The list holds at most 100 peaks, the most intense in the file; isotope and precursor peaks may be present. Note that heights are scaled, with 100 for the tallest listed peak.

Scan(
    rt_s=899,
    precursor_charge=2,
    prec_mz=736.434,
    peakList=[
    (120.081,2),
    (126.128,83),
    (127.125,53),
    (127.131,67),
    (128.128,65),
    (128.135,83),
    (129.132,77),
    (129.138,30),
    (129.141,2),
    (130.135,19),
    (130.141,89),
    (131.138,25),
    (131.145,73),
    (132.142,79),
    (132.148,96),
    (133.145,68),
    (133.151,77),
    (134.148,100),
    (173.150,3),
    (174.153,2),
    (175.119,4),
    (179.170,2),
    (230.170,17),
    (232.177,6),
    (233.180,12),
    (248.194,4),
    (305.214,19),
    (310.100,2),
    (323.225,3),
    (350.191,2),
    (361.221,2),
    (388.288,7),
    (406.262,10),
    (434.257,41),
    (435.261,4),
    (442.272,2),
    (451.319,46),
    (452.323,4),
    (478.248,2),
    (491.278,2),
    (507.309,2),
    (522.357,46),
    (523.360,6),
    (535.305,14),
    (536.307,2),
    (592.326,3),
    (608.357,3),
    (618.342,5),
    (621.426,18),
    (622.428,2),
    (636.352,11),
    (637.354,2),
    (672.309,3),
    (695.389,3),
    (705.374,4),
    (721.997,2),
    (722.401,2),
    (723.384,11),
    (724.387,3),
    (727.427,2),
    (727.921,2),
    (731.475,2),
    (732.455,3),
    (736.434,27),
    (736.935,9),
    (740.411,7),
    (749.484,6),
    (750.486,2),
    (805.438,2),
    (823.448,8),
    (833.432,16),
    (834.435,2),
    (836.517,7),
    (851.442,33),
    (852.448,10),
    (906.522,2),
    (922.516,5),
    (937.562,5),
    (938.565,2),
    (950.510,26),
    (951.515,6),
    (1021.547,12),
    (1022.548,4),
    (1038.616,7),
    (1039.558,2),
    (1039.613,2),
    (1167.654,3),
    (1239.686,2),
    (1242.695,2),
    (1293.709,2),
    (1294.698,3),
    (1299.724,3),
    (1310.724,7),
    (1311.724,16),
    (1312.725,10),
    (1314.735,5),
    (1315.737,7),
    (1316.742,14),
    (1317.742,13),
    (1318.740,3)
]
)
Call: (tmtpro)-ETTSQVAK(tmtpro)
Confidence in the match: high, 99%
Modifications: a TMTpro tag on the N-terminus and a TMTpro tag on K8
Molecular formula: C51[13C]14H112N12[15N]4O21
Monoisotopic mass: 1470.8539 Da
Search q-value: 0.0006
Order not fixed by the main ion series: none
Peak identities: reporter ion at 126.128, reporter ion at 127.125, reporter ion at 127.131, reporter ion at 128.128, reporter ion at 128.135, reporter ion at 129.132, reporter ion at 129.138, reporter ion at 129.141, reporter ion at 130.135, reporter ion at 130.141, reporter ion at 131.138, reporter ion at 131.145, reporter ion at 132.142, reporter ion at 132.148, reporter ion at 133.145, reporter ion at 133.151, reporter ion at 134.148, intact tag at 305.214, a1 at 406.262, b1 at 434.257, b1 M+1 at 435.261, y1 at 451.319, y1 M+1 at 452.323, a2 at 507.309, y2 at 522.357, y2 M+1 at 523.360, b2 at 535.305, b2 M+1 at 536.307, a3 at 608.357, b3-H2O at 618.342, y3 at 621.426, y3 M+1 at 622.428, b3 at 636.352, b3 M+1 at 637.354, a4 at 695.389, b4-H2O at 705.374, b4 at 723.384, b4 M+1 at 724.387, prec-H2O++ at 727.427, y4-H2O at 731.475, y4-NH3 at 732.455, prec++ at 736.434, prec++ M+1 at 736.935, y4 at 749.484, y4 M+1 at 750.486, a5 at 823.448, b5-H2O at 833.432, b5-H2O M+1 at 834.435, y5 at 836.517, b5 at 851.442, b5 M+1 at 852.448, a6 at 922.516, y6 at 937.562, y6 M+1 at 938.565, b6 at 950.510, b6 M+1 at 951.515, b7 at 1021.547, b7 M+1 at 1022.548, y7 at 1038.616, y7 M+1 at 1039.613

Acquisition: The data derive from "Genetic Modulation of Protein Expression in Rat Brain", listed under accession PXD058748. The analysed material came from Rattus norvegicus. Conditions of this sample: material: whole brain. Enzyme used for proteolysis: trypsin. Spectra were acquired by HCD fragmentation; the instrument was Orbitrap Fusion.